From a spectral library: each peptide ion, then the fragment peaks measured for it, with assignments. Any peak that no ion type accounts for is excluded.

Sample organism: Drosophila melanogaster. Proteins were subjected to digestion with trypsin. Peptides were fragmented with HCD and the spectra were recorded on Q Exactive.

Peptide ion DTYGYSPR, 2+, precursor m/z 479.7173
136.0755 : 100 (imm(Y))
579.2874 : 51 (y5)
255.1444 : 28 (y2-NH3)
189.0867 : 22 (a2)
742.3540 : 20 (y6)
522.2699 : 10 (y4)
175.1189 : 10 (y1)
359.2031 : 9 (y3)
342.1757 : 9 (y3-NH3)
272.1709 : 9 (y2)
217.0816 : 8 (b2)
158.0920 : 7 (y1-NH3)
199.0709 : 6 (b2-H2O)
221.0915 : 5 (internal YG)
193.0976 : 4 (internal YG-CO)
251.1030 : 3 (internal YS)
112.0867 : 2 (imm(R-NH3))
Estimated probability: 99%

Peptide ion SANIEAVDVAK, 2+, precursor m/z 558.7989
131.0818 : 100 (a2)
200.1400 : 75 (y2-H2O)
129.1027 : 71 (y1-H2O)
218.1503 : 59 (y2)
147.1131 : 57 (y1)
159.0769 : 54 (b2)
273.1194 : 46 (b3)
286.1401 : 38 (internal AVD)
731.3861 : 33 (y7)
432.2444 : 29 (y4)
201.1236 : 26 (y2-NH3)
130.0866 : 26 (y1-NH3)
317.2179 : 23 (y3)
602.3516 : 22 (y6)
Estimated probability: 99%

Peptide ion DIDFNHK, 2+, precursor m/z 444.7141
201.1232 : 100 (a2)
110.0715 : 32 (imm(H))
284.1711 : 14 (y2)
660.3065 : 9 (y5)
266.1608 : 7 (y2-H2O)
129.1020 : 7 (y1-H2O)
643.2872 : 6 (y5-NH3)
398.2130 : 5 (y3)
381.1835 : 4 (y3-NH3)
147.1129 : 4 (y1)
130.0861 : 4 (y1-NH3)
514.2061 : 3 (internal DFNH)
545.2830 : 3 (y4)
120.0809 : 3 (imm(F))
229.1177 : 3 (b2)
399.1736 : 2 (internal FNH)
528.2480 : 2 (y4-NH3)
642.2958 : 2 (y5-H2O)
Estimated probability: 99%

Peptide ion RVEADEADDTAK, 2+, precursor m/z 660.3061
1001.4153 : 100 (b9)
129.1022 : 96 (y1-H2O)
571.2813 : 83 (b5)
130.0863 : 82 (y1-NH3)
147.1127 : 75 (y1)
886.3846 : 67 (b8)
700.3275 : 65 (b6)
218.1502 : 43 (y2)
771.3632 : 29 (b7)
319.1975 : 26 (y3)
385.2203 : 25 (b3)
201.1232 : 22 (y2-NH3)
1145.5072 : 20 (y11-H2O)
102.0554 : 20 (imm(E))
554.2547 : 18 (b5-NH3)
984.3935 : 17 (b9-NH3)
434.2225 : 16 (y4)
1102.4719 : 16 (b10)
112.0873 : 15 (imm(R-NH3))
200.1383 : 15 (y2-H2O)
869.3609 : 15 (b8-NH3)
387.1518 : 14 (internal ADEA)
683.3057 : 12 (b6-NH3)
1074.4712 : 11 (a10)
Estimated probability: 99%

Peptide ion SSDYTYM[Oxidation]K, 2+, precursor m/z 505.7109
147.1127 : 100 (y1)
129.1023 : 87 (y1-H2O)
136.0757 : 79 (imm(Y))
147.0765 : 73 (a2)
130.0863 : 45 (y1-NH3)
157.0607 : 44 (b2-H2O)
230.1499 : 39 (y2-CH4SO)
294.1481 : 37 (y2)
175.0715 : 32 (b2)
393.2133 : 28 (y3-CH4SO)
494.2601 : 26 (y4-CH4SO)
362.1341 : 23 (internal DYT-H2O)
272.0876 : 23 (b3-H2O)
657.3241 : 17 (y5-CH4SO)
380.1458 : 16 (internal DYT)
457.2108 : 16 (y3)
772.3497 : 14 (y6-CH4SO)
558.2581 : 14 (y4)
104.0531 : 9 (imm(M))
290.0976 : 8 (b3)
410.1677 : 7 (y6-NH3++)
276.1375 : 7 (y2-H2O)
412.1524 : 5 (internal TYM[Oxidation])
Estimated probability: 99%